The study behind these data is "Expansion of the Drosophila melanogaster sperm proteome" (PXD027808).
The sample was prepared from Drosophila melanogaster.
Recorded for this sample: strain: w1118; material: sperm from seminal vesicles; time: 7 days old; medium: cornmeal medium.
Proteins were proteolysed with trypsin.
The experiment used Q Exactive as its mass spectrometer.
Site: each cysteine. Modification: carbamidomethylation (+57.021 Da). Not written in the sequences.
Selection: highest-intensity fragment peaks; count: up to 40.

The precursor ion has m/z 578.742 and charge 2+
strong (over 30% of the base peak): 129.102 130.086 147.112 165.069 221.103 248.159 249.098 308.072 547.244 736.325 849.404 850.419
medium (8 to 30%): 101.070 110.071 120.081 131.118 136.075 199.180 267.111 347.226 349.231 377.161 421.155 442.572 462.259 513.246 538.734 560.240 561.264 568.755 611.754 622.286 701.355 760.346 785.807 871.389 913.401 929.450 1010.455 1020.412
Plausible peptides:
1. M(ox)CLNCDVTK | 0.99
Formula: C44H77N13O17S3
Intensity explained: 43%
Protein match: Male fertility factor kl5 (kl-5, Q5LJN5)
Location: 4447-4455
Taxon: Drosophila melanogaster
Measured neutral mass: 1155.469 Da
Ions assigned:
y1-H2O 129.102
y1-NH3 130.086
y1 147.112
y2 248.159
b2 308.072
y3 347.226
b3 421.155
y4 462.259
y5 622.286
y6 736.325
y7 849.404